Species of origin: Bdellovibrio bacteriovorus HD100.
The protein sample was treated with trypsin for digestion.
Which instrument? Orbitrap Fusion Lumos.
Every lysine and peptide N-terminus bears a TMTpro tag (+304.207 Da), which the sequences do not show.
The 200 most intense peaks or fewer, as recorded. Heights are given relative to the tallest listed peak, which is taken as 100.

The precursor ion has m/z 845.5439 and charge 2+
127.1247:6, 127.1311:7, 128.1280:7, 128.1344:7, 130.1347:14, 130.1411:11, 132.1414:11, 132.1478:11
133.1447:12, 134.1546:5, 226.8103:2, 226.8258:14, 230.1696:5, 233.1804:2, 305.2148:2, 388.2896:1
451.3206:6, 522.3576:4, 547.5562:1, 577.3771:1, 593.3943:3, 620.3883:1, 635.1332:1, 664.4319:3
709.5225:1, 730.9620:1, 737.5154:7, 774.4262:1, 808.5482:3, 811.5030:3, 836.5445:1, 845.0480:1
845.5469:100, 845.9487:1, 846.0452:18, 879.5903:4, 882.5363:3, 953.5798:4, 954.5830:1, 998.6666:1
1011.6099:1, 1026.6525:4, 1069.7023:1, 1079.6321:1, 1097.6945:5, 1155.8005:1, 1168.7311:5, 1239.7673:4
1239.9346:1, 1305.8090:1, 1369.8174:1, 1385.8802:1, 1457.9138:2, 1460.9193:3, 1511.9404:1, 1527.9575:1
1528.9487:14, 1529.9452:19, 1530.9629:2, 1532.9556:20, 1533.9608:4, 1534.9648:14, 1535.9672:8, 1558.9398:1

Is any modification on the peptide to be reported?
No, none to report.

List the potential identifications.
KAAFAAAK
Probability: 0.99
Could also be: none

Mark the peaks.
mz,ion
127.1247,reporter
127.1311,reporter
128.1280,reporter
128.1344,reporter
130.1347,reporter
130.1411,reporter
132.1414,reporter
132.1478,reporter
133.1447,reporter
134.1546,reporter
305.2148,whole tag
451.3206,y1
522.3576,y2
593.3943,y3
620.3883,b7 2+
664.4319,y4
709.5225,a1
737.5154,b1
808.5482,b2
811.5030,y5
836.5445,precursor-H2O 2+
845.5469,precursor 2+
846.0452,precursor 2+ 13C
879.5903,b3
882.5363,y6
953.5798,y7
954.5830,y7 13C
998.6666,a4
1026.6525,b4
1069.7023,a5
1097.6945,b5
1168.7311,b6
1239.7673,b7

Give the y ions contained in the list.
y1, y2, y3, y4, y5, y6 and y7.

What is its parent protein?
Small ribosomal subunit protein bS6 (rpsF, Q6MRP3), residues 134 to 141.

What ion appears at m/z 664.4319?
m/z 664.4319 is identified as y4, representing the last 4 residues (AAAK), charge 1+.

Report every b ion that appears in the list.
b1, b2, b3, b4, b5, b6 and b7.